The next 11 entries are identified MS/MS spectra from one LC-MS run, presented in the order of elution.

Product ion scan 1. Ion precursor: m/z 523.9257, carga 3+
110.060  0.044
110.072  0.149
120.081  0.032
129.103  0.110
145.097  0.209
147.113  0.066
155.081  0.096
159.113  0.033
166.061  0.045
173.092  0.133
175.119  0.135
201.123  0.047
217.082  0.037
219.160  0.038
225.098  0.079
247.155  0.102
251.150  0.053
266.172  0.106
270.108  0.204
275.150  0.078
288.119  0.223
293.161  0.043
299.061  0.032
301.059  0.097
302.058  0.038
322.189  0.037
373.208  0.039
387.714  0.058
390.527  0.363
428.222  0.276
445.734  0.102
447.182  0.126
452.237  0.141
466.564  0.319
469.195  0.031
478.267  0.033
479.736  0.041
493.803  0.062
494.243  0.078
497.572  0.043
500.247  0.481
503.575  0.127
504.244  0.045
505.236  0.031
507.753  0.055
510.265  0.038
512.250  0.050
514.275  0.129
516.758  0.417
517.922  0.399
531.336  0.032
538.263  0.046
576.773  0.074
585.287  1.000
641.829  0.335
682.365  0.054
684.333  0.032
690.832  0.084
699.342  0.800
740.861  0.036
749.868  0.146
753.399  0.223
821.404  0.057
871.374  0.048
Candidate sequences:
#1 ATDLHEEQDRISR: 0.99
Calculated mass: 1568.7543 Da
Bonds covered: 9 of 12
Neutral mass: 1568.755 Da
Residues whose order the peaks leave open: Q8-D9, R10-S12
Ion assignments:
m/z 175.12: y1
m/z 531.34: y4
m/z 266.17: y4²⁺
m/z 387.71: y6²⁺
m/z 452.24: y7²⁺
m/z 516.76: y8²⁺
m/z 585.29: y9²⁺
m/z 641.83: y10²⁺
m/z 428.22: y10³⁺
m/z 699.34: y11²⁺
m/z 466.56: y11³⁺
m/z 749.87: y12²⁺
m/z 500.25: y12³⁺
m/z 173.09: b2
m/z 288.12: b3
m/z 538.26: b5
m/z 507.75: y8-H2O²⁺
m/z 576.77: y9-NH3²⁺
m/z 690.83: y11-NH3²⁺
m/z 740.86: y12-H2O²⁺
m/z 155.08: b2-H2O
m/z 270.11: b3-H2O
m/z 145.10: a2
m/z 510.27: a5
m/z 517.92: precursor-H2O³⁺
m/z 201.12: int IS
m/z 217.08: int TD
m/z 251.15: int LH
m/z 110.07: H immonium

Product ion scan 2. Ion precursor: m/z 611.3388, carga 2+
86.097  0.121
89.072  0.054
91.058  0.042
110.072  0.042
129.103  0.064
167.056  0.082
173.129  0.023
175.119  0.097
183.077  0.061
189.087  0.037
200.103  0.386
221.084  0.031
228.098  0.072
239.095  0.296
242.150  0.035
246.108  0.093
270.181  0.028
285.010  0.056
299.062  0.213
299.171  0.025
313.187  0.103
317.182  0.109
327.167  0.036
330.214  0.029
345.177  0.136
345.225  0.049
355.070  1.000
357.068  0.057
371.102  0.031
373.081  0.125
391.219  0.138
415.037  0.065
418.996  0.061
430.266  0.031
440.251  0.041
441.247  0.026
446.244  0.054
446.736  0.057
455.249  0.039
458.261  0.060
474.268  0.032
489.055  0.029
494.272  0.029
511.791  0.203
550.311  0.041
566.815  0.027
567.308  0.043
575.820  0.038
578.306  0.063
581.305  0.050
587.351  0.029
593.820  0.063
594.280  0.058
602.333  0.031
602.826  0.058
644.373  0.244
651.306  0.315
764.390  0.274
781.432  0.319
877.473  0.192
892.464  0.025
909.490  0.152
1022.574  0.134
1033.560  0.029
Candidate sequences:
#1 AQLQHGLEAVR: 0.99
Calculated mass: 1220.6626 Da
Bonds covered: 9 of 10
Neutral mass: 1220.663 Da
Residues whose order the peaks leave open: A9-V10
Ion assignments:
m/z 175.12: y1
m/z 345.23: y3
m/z 474.27: y4
m/z 587.35: y5
m/z 644.37: y6
m/z 781.43: y7
m/z 391.22: y7²⁺
m/z 909.49: y8
m/z 455.25: y8²⁺
m/z 1022.57: y9
m/z 511.79: y9²⁺
m/z 575.82: y10²⁺
m/z 200.10: b2
m/z 313.19: b3
m/z 441.25: b4
m/z 578.31: b5
m/z 892.46: y8-NH3
m/z 446.24: y8-H2O²⁺
m/z 446.74: y8-NH3²⁺
m/z 566.82: y10-H2O²⁺
m/z 567.31: y10-NH3²⁺
m/z 183.08: b2-NH3
m/z 550.31: a5
m/z 602.33: precursor-H2O²⁺
m/z 602.83: precursor-NH3²⁺
m/z 242.15: int QL
m/z 86.10: L/I immonium
m/z 110.07: H immonium

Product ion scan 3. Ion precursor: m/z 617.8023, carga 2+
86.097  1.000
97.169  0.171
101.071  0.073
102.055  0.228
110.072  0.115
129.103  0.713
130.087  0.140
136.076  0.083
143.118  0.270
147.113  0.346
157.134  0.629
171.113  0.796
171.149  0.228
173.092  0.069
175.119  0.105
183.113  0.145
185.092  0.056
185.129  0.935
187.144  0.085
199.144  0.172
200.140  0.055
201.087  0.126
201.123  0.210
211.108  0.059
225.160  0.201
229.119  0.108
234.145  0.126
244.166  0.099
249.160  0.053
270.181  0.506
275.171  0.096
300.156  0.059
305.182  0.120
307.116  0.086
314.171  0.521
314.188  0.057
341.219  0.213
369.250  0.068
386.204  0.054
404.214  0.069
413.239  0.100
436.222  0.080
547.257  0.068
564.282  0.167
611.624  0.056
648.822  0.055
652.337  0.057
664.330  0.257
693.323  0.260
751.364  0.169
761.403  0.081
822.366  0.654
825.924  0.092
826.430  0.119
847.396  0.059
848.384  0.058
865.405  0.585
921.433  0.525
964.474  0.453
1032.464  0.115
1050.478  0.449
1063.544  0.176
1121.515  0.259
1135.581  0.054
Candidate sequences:
#1 LAEVEEQMASK: 0.99
Calculated mass: 1233.5911 Da
Bonds covered: 10 of 10
Neutral mass: 1233.590 Da
Residues whose order the peaks leave open: none
Ion assignments:
m/z 147.11: y1
m/z 234.15: y2
m/z 305.18: y3
m/z 436.22: y4
m/z 564.28: y5
m/z 693.32: y6
m/z 822.37: y7
m/z 921.43: y8
m/z 1050.48: y9
m/z 1121.52: y10
m/z 185.13: b2
m/z 314.17: b3
m/z 413.24: b4
m/z 129.10: y1-H2O
m/z 130.09: y1-NH3
m/z 547.26: y5-NH3
m/z 1032.46: y9-H2O
m/z 157.13: a2
m/z 173.09: int AE-CO
m/z 201.09: int AE
m/z 201.12: int EV-CO
m/z 211.11: int EV-H2O
m/z 229.12: int EV
m/z 300.16: int AEV
m/z 86.10: L/I immonium
m/z 101.07: Q immonium
m/z 102.06: E immonium

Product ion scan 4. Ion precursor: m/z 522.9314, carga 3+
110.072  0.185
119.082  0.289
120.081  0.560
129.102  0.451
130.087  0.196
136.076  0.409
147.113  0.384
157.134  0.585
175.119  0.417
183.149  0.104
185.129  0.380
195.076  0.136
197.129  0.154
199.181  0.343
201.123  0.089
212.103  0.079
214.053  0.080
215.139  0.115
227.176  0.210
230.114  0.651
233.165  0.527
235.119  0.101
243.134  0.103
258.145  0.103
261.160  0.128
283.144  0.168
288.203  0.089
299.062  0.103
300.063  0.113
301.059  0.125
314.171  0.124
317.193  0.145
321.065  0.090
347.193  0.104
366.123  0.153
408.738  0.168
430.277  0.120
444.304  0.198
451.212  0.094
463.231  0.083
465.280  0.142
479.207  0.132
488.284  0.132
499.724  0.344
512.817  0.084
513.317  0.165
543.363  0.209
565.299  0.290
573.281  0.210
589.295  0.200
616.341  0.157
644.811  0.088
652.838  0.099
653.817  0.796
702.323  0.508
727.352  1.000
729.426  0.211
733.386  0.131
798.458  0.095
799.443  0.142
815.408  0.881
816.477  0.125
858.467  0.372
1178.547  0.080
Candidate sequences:
#1 IFEERGPEYVAEK: 0.90
Calculated mass: 1565.7726 Da
Bonds covered: 5 of 12
Neutral mass: 1565.772 Da
Residues whose order the peaks leave open: E4-V10, A11-E12
Ion assignments:
m/z 147.11: y1
m/z 347.19: y3
m/z 589.30: y10²⁺
m/z 653.82: y11²⁺
m/z 727.35: y12²⁺
m/z 261.16: b2
m/z 129.10: y1-H2O
m/z 130.09: y1-NH3
m/z 258.15: y2-H2O
m/z 644.81: y11-H2O²⁺
m/z 702.32: b12-NH3²⁺
m/z 233.17: a2
m/z 120.08: F immonium
m/z 136.08: Y immonium
Likely also present: ALEIQNNLK, charge 2, m/z 521.80; its peaks: b2 185.13, b3 314.17, y4 488.28, y5 616.34, y6 729.43, y7 858.47

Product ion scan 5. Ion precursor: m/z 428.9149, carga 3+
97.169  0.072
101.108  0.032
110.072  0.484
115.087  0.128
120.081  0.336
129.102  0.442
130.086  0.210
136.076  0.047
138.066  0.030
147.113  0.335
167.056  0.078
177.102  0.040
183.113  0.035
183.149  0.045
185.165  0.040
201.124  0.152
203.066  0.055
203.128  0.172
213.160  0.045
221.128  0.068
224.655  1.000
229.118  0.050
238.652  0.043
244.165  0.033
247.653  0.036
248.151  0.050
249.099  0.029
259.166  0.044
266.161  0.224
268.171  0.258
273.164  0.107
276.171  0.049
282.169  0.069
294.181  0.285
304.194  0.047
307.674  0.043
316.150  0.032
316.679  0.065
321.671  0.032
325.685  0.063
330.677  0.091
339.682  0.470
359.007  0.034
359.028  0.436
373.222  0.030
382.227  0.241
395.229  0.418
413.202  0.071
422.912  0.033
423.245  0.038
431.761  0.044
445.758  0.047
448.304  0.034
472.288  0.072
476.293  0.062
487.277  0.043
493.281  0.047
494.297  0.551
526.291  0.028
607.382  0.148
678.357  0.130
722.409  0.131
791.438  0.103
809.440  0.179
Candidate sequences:
#1 HKPISDIVTFK: 0.99
Calculated mass: 1283.7238 Da
Bonds covered: 8 of 10
Neutral mass: 1283.723 Da
Residues whose order the peaks leave open: H1-K2, P3-I4
Ion assignments:
m/z 147.11: y1
m/z 294.18: y2
m/z 395.23: y3
m/z 494.30: y4
m/z 247.65: y4²⁺
m/z 607.38: y5
m/z 304.19: y5²⁺
m/z 722.41: y6
m/z 809.44: y7
m/z 266.16: b2
m/z 476.29: b4
m/z 238.65: b4²⁺
m/z 282.17: b5²⁺
m/z 678.36: b6
m/z 339.68: b6²⁺
m/z 791.44: b7
m/z 445.76: b8²⁺
m/z 129.10: y1-H2O
m/z 130.09: y1-NH3
m/z 276.17: y2-H2O
m/z 248.15: b2-H2O
m/z 273.16: b5-H2O²⁺
m/z 330.68: b6-H2O²⁺
m/z 487.28: b9-H2O²⁺
m/z 448.30: a4
m/z 422.91: precursor-H2O³⁺
m/z 183.11: int IS-H2O
m/z 185.17: int IV-CO
m/z 201.12: int IS
m/z 203.07: int SD
m/z 213.16: int IV
m/z 229.12: int DI
m/z 316.15: int ISD
m/z 413.20: int PISD
m/z 526.29: int PISDI
m/z 101.11: K immonium
m/z 110.07: H immonium
m/z 120.08: F immonium
m/z 423.25: precursor-H2O³⁺ isotope

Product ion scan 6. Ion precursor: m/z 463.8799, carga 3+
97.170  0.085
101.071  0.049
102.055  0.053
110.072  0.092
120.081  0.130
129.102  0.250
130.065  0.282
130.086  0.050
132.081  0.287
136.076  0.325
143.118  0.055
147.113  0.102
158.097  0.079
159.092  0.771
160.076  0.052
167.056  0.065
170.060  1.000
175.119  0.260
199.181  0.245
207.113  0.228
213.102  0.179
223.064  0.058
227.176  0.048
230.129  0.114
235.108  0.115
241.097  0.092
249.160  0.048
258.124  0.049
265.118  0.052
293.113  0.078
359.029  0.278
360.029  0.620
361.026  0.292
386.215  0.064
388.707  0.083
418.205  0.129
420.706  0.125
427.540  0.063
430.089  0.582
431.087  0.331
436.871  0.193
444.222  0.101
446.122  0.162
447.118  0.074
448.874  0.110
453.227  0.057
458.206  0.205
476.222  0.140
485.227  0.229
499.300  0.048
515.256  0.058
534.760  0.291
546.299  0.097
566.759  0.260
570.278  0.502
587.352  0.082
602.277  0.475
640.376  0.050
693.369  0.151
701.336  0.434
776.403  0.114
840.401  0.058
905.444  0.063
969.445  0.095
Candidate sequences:
#1 WAYEM[+15.9949]FKNER: 0.99
Calculated mass: 1388.6183 Da
Bonds covered: 8 of 9
Neutral mass: 1388.618 Da
Residues whose order the peaks leave open: N8-E9
Ion assignments:
m/z 175.12: y1
m/z 418.21: y3
m/z 546.30: y4
m/z 693.37: y5
m/z 840.40: y6
m/z 420.71: y6²⁺
m/z 969.45: y7
m/z 485.23: y7²⁺
m/z 566.76: y8²⁺
m/z 602.28: y9²⁺
m/z 258.12: b2
m/z 776.40: y6-CH4SO
m/z 388.71: y6-CH4SO²⁺
m/z 905.44: y7-CH4SO
m/z 453.23: y7-CH4SO²⁺
m/z 476.22: y7-H2O²⁺
m/z 534.76: y8-CH4SO²⁺
m/z 570.28: y9-CH4SO²⁺
m/z 230.13: a2
m/z 458.21: precursor-NH3³⁺
m/z 102.06: E immonium
m/z 120.08: F immonium
m/z 136.08: Y immonium
m/z 159.09: W immonium

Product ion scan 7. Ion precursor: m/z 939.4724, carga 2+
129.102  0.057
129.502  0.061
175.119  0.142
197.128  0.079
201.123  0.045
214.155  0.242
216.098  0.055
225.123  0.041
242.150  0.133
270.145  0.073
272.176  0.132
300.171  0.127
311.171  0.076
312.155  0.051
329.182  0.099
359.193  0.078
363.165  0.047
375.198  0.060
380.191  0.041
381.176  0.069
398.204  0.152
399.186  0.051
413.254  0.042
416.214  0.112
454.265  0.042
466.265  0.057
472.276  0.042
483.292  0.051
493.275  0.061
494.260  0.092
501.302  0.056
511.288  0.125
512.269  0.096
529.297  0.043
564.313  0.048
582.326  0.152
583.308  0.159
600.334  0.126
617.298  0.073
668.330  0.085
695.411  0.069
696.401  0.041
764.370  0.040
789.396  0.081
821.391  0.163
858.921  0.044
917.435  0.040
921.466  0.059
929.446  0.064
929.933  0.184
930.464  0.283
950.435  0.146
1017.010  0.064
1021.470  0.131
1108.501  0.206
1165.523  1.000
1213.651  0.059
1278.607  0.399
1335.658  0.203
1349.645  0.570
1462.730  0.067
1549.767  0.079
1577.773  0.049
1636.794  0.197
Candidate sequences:
#1 QISSIAIGSAEGFNQAER: 0.99
Calculated mass: 1876.9279 Da
Bonds covered: 14 of 17
Neutral mass: 1876.930 Da
Residues whose order the peaks leave open: Q1-I2, N14-Q15, A16-E17
Ion assignments:
m/z 175.12: y1
m/z 375.20: y3
m/z 617.30: y5
m/z 764.37: y6
m/z 821.39: y7
m/z 950.44: y8
m/z 1021.47: y9
m/z 1108.50: y10
m/z 1165.52: y11
m/z 1278.61: y12
m/z 1349.65: y13
m/z 1462.73: y14
m/z 1549.77: y15
m/z 1636.79: y16
m/z 242.15: b2
m/z 329.18: b3
m/z 416.21: b4
m/z 529.30: b5
m/z 600.33: b6
m/z 225.12: b2-NH3
m/z 311.17: b3-H2O
m/z 312.16: b3-NH3
m/z 398.20: b4-H2O
m/z 399.19: b4-NH3
m/z 511.29: b5-H2O
m/z 512.27: b5-NH3
m/z 582.33: b6-H2O
m/z 583.31: b6-NH3
m/z 695.41: b7-H2O
m/z 214.16: a2
m/z 501.30: a5
m/z 930.46: precursor-H2O²⁺
m/z 201.12: int IS
m/z 216.10: int GSA
m/z 359.19: int SSIA

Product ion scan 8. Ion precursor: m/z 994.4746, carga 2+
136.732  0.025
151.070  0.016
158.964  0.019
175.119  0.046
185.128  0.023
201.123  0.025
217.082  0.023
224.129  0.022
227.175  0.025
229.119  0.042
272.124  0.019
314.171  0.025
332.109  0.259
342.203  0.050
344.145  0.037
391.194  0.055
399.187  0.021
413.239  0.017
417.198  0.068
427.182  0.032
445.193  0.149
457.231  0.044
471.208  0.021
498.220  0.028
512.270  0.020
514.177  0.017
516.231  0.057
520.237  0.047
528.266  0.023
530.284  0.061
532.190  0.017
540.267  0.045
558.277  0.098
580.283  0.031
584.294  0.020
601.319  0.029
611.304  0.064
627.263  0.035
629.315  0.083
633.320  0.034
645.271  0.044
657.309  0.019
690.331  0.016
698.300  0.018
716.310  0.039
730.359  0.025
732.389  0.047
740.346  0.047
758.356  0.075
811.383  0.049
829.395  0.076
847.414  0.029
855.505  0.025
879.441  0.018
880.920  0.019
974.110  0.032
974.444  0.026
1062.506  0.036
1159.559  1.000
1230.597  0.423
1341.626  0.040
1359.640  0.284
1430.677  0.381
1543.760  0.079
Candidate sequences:
#1 TDDLLAEAPSQDVIESER: 0.99
Calculated mass: 1986.9382 Da
Bonds covered: 14 of 17
Neutral mass: 1986.935 Da
Residues whose order the peaks leave open: T1-D2, S10-Q11, S16-E17
Ion assignments:
m/z 175.12: y1
m/z 391.19: y3
m/z 520.24: y4
m/z 633.32: y5
m/z 732.39: y6
m/z 847.41: y7
m/z 1062.51: y9
m/z 1159.56: y10
m/z 580.28: y10²⁺
m/z 1230.60: y11
m/z 1359.64: y12
m/z 1430.68: y13
m/z 1543.76: y14
m/z 217.08: b2
m/z 332.11: b3
m/z 445.19: b4
m/z 558.28: b5
m/z 629.32: b6
m/z 758.36: b7
m/z 829.40: b8
m/z 1341.63: y12-H2O
m/z 427.18: b4-H2O
m/z 540.27: b5-H2O
m/z 611.30: b6-H2O
m/z 740.35: b7-H2O
m/z 811.38: b8-H2O
m/z 417.20: a4
m/z 530.28: a5
m/z 601.32: a6
m/z 730.36: a7
m/z 185.13: int LA
m/z 201.12: int DL-CO
m/z 227.18: int LL
m/z 229.12: int DL
m/z 272.12: int AEA
m/z 314.17: int LAE
m/z 342.20: int DLL
m/z 344.15: int DDL
m/z 413.24: int DLLA
m/z 457.23: int DDLL

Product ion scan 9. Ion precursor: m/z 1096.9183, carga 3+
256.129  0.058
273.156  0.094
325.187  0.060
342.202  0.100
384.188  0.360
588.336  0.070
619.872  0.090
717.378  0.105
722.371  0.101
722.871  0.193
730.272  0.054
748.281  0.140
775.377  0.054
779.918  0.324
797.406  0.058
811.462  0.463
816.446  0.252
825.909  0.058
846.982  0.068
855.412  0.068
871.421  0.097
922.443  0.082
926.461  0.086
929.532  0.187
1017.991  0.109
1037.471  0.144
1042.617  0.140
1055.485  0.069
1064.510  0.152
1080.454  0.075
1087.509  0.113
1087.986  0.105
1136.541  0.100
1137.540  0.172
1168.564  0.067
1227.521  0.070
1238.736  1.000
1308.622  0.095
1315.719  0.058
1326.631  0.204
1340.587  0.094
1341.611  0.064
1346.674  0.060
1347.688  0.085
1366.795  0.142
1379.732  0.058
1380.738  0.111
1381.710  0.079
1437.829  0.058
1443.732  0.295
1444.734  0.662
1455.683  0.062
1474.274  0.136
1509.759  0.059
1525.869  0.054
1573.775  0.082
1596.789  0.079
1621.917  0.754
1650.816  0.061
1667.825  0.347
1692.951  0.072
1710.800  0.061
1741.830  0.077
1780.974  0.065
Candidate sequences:
#1 IVEPETGAKENVNQSAPSAQPVLIVEVENVK: 0.99
Calculated mass: 3287.7249 Da
Bonds covered: 13 of 30
Neutral mass: 3287.733 Da
Residues whose order the peaks leave open: I1-E3, P4-A8, K9-Q14, P17-S18, P21-V22, V27-K31
Ion assignments:
m/z 588.34: y5
m/z 717.38: y6
m/z 816.45: y7
m/z 929.53: y8
m/z 1042.62: y9
m/z 1238.74: y11
m/z 619.87: y11²⁺
m/z 1366.80: y12
m/z 1437.83: y13
m/z 1621.92: y15
m/z 811.46: y15²⁺
m/z 1692.95: y16
m/z 846.98: y16²⁺
m/z 1474.27: y28²⁺
m/z 342.20: b3
m/z 797.41: b8
m/z 1509.76: b14
m/z 1596.79: b15
m/z 1667.83: b16
m/z 926.46: b18²⁺
m/z 825.91: b16-NH3²⁺
m/z 256.13: int SAP
m/z 325.19: int QPV
m/z 384.19: int QSAP

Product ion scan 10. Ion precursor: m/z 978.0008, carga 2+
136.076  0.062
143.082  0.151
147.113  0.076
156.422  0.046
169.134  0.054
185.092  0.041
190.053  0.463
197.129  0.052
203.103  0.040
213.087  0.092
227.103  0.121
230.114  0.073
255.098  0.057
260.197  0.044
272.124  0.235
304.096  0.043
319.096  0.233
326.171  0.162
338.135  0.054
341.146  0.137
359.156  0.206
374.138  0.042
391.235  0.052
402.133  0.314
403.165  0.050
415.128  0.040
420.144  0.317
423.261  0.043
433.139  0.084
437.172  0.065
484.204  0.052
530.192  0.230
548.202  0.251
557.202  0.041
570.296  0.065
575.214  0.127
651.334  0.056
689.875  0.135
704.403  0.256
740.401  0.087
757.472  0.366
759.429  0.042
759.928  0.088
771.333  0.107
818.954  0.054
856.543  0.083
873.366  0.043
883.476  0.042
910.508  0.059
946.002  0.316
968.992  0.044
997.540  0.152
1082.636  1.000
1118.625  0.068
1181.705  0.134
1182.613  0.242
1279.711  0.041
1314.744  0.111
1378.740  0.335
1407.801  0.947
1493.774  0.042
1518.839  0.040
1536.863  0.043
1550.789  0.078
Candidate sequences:
#1 [+42.0106]-M[+15.9949]ETQPEVPEVPLRPFK: 0.99
Calculated mass: 1953.9870 Da
Bonds covered: 10 of 15
Neutral mass: 1953.987 Da
Residues whose order the peaks leave open: P5-E6, P8-E9, P11-R13, P14-F15
Ion assignments:
m/z 147.11: y1
m/z 391.24: y3
m/z 757.47: y6
m/z 856.54: y7
m/z 1082.64: y9
m/z 1181.71: y10
m/z 1407.80: y12
m/z 704.40: y12²⁺
m/z 818.95: y14²⁺
m/z 883.48: y15²⁺
m/z 190.05: b1
m/z 319.10: b2
m/z 420.14: b3
m/z 548.20: b4
m/z 873.37: b7
m/z 1518.84: y13-NH3
m/z 759.43: y13-H2O²⁺
m/z 255.10: b2-CH4SO
m/z 402.13: b3-H2O
m/z 484.20: b4-CH4SO
m/z 530.19: b4-H2O
m/z 946.00: precursor-CH4SO²⁺
m/z 968.99: precursor-H2O²⁺
m/z 169.13: int VP-CO
m/z 197.13: int VP
m/z 227.10: int PE
m/z 230.11: int TQ
m/z 326.17: int PEV
m/z 341.15: int ETQ-H2O
m/z 359.16: int ETQ
m/z 651.33: int PEVPEV

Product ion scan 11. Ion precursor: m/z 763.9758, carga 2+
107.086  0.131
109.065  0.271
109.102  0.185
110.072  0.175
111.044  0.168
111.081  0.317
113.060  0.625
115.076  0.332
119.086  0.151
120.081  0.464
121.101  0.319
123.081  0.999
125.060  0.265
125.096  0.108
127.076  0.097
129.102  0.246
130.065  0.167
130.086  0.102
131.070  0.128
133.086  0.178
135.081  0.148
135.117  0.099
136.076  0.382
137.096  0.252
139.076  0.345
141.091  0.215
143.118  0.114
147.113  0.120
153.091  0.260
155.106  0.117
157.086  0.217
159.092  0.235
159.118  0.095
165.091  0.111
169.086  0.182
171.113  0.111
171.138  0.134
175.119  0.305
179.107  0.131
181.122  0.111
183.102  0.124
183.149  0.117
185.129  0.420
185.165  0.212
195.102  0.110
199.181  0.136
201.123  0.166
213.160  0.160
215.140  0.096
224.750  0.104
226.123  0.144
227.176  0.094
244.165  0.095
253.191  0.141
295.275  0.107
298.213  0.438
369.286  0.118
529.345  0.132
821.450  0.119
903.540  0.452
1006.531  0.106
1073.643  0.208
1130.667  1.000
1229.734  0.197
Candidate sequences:
#1 LALVGGIFNLAAVLR: 0.99
Calculated mass: 1525.9344 Da
Bonds covered: 7 of 14
Neutral mass: 1525.937 Da
Residues whose order the peaks leave open: L1-A2, G6-I7, F8-L10, A11-L14
Ion assignments:
m/z 175.12: y1
m/z 529.35: y5
m/z 903.54: y8
m/z 1073.64: y10
m/z 1130.67: y11
m/z 1229.73: y12
m/z 185.13: b2
m/z 298.21: b3
m/z 120.08: F immonium

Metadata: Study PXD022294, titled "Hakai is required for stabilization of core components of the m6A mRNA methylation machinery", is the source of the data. The sample was obtained from Drosophila melanogaster. S2R+ cells depleted by dsRNA over 6 days, MG132 for 6 h before RIPA lysis; SILAC heavy/light lysates mixed 1:1, in-gel trypsin digestion, C18 StageTips; LC-MS/MS on Q Exactive Plus, MaxQuant quantification. Sample details: strain: S2R+; material: cells; genotype: control knockdown (lacZ dsRNA). The protease used was trypsin. Mass spectrometer Q Exactive Plus, fragmentation HCD.